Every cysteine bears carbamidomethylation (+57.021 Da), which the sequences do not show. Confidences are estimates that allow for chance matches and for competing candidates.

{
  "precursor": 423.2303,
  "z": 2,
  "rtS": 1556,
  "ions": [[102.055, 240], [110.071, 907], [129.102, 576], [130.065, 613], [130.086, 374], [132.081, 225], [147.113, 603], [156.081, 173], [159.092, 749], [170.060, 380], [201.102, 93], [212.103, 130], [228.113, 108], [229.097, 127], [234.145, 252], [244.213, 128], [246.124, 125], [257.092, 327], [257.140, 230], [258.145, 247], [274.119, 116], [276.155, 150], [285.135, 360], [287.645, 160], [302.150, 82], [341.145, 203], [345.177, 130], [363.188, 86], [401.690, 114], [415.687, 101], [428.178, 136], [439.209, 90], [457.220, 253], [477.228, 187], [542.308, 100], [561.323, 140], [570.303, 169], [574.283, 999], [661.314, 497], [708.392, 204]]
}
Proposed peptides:
  HFTAIEK	high
Formula: C39H60N10O11
Calculated mass: 844.4443 Da
Error: +2.1 ppm
Cleavages seen: 5 of 6
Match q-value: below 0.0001
Protein: Cysteine proteinase 2 (CP2, Q01958)
Precursor neutral mass: 844.446 Da
Ions assigned:
m/z 110.071: imm. H
m/z 147.113: y1
m/z 129.102: y1-18
m/z 130.086: y1-17
m/z 285.135: b2
m/z 457.220: b4
m/z 258.145: y2-18
m/z 102.055: imm. E
m/z 257.140: a2
m/z 708.392: y6
m/z 570.303: b5
m/z 276.155: y2
m/z 561.323: y5
m/z 542.308: a5
m/z 439.209: b4-18
Probable second peptide in the scan: WSPNESK/2 at m/z 424.20, with y2 234.145, b2 274.119, y3 363.188, y4 477.228, y5 574.283, y6 661.314

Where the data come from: This one is from Entamoeba histolytica HM-1:IMSS. Sample conditions: strain: HM-1:IMSS; material: trophozoites; genotype: empty vector (pEhEx-HA mock); treatment: DSP crosslinking; medium: BIS medium; extract: anti-HA co-immunoprecipitation eluate. Protease used: trypsin. The peptides were measured on Orbitrap Fusion Lumos.